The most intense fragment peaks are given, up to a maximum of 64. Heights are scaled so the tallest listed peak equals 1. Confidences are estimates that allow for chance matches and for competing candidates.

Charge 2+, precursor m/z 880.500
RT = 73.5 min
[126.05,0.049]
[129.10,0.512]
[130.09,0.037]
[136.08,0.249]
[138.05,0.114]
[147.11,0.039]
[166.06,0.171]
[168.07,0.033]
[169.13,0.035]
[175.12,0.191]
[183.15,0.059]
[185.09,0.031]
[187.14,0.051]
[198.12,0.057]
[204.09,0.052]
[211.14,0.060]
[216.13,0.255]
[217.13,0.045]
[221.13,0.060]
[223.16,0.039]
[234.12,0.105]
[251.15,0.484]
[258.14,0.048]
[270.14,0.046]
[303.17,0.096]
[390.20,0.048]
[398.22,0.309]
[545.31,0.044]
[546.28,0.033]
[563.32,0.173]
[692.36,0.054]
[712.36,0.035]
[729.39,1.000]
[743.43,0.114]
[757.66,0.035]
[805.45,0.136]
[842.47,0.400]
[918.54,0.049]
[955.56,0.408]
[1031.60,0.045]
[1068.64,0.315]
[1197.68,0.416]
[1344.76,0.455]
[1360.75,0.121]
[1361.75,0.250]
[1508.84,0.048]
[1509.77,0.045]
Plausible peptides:
  ISSKFELLIPTENLR (confident)
Elemental formula: C80H134N20O24; Theoretical neutral mass: 1758.9880 Da; Bond coverage: 7 of 14; From protein: Uncharacterized protein (DPMN_105037, A0A9D4HGB3); Protein positions: 504-518; Order not fixed by the main ion series: I1-K4, P10-L14
What each peak is: 175.12 y1; 729.39 y6; 842.47 y7; 955.56 y8; 1068.64 y9; 1197.68 y10; 1344.76 y11; 563.32 b5; 692.36 b6; 805.45 b7; 712.36 y6-NH3; 270.14 b3-H2O; 545.31 b5-H2O; 183.15 internal-IP-CO; 198.12 internal-SK-H2O; 211.14 internal-IP; 216.13 internal-SK; 303.17 internal-SSK; 390.20 internal-FEL

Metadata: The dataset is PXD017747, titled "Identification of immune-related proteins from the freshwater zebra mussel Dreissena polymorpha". Material from Dreissena polymorpha was analysed. The protease here was trypsin. Instrument of acquisition: Q Exactive HF.